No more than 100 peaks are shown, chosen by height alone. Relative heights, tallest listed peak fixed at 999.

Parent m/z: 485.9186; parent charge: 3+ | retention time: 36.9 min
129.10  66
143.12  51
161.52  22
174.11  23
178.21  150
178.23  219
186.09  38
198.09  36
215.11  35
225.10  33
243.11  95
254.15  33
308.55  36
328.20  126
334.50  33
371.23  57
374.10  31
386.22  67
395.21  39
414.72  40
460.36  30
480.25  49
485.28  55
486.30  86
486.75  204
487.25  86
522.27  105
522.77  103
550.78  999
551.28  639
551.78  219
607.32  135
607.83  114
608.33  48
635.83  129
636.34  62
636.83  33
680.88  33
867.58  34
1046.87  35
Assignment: GGAGLGAGSGGATRPGGR, probability 90%
Molecular formula: C57H98N24O21; Monoisotopic mass: 1454.7338 Da; Mass error: +0.1 ppm; Explained intensity: 65%; Protein's organism: Homo sapiens; Measured neutral mass: 1454.734 Da; Stretches of unproven order: G1-A3, A7-S9, G10-R14, P15-R18
Assignments: 386.22 is y4, 414.72 is y9^2, 522.27 is y12^2, 550.78 is y13^2, 607.32 is y14^2, 635.83 is y15^2, 186.09 is b3, 243.11 is b4, 215.11 is y2-NH3, 225.10 is b4-H2O, 395.21 is b6-H2O, 480.25 is p-NH3^3, 522.77 is y12^2+i, 551.28 is y13^2+i, 551.78 is y13^2+2i, 607.83 is y14^2+i, 608.33 is y14^2+2i

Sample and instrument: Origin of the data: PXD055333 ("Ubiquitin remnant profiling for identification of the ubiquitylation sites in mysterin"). Derived from Homo sapiens. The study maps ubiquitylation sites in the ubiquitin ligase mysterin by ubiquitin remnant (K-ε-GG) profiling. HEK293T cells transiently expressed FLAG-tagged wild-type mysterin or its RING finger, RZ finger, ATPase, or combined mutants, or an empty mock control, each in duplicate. Sample conditions: strain: HEK293T; material: cells; genotype: mysterin RZ finger mutant (H4509A) overexpression; extract: K-ε-GG ubiquitin remnant peptide enrichment. The proteins underwent trypsin digestion. Acquired on Orbitrap Fusion Lumos with HCD.